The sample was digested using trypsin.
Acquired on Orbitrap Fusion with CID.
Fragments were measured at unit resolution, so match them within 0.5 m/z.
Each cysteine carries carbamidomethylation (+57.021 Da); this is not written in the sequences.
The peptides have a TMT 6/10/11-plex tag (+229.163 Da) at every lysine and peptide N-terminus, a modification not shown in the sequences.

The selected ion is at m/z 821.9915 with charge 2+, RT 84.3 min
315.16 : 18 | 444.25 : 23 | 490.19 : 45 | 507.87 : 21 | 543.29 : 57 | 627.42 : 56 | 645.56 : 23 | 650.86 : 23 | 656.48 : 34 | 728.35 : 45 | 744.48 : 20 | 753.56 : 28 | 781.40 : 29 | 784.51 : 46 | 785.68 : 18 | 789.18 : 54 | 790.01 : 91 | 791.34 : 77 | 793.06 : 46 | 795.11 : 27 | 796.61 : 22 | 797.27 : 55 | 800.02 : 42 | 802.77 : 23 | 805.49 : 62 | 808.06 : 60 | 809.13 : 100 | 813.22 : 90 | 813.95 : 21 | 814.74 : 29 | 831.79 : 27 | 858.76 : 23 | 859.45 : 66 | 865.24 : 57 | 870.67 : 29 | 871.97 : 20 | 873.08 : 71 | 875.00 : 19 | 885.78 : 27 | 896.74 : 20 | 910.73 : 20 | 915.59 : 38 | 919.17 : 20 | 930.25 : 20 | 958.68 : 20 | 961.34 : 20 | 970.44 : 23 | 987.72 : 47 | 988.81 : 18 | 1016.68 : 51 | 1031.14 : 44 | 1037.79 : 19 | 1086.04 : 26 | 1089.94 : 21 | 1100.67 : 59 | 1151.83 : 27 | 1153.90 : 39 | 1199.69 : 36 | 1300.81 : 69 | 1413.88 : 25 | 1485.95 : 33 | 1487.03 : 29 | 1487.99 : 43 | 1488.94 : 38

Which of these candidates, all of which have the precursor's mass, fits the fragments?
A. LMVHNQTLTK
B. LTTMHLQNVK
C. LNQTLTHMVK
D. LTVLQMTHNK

D.

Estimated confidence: high
Peaks accounted for:
a1 315.16
b2 444.25
b3 543.29
y3 627.42
y9++ 650.86
b4 656.48
y4 728.35
b5 784.51
b5 isotope 785.68
precursor-H2O++ 813.22
y5 859.45
b6 915.59
y6-NH3 970.44
y6 987.72
y6 isotope 988.81
b7 1016.68
y7 1100.67
y8 1199.69
y9 1300.81